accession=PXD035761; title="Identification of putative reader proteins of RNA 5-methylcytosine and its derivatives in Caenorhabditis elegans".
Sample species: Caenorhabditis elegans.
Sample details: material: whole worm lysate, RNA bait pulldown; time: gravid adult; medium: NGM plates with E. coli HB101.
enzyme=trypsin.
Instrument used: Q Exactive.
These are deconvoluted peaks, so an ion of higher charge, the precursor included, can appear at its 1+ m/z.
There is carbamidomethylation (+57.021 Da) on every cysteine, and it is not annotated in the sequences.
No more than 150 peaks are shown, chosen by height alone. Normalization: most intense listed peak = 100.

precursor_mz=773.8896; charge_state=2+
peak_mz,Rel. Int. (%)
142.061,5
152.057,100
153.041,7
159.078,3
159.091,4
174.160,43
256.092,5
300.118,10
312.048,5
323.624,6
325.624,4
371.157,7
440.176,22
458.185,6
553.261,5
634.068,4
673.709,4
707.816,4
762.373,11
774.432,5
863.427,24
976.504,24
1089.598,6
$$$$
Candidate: (+27.99)-GVDASLITSSENVAR (confidence 40%)
Labelled peaks:
* 762.373 = y7+
* 863.427 = y8+
* 976.504 = y9+
* 1089.598 = y10+
* 300.118 = b3+
* 371.157 = b4+
* 458.185 = b5+
* 440.176 = b5-H2O+
* 553.261 = b6-H2O+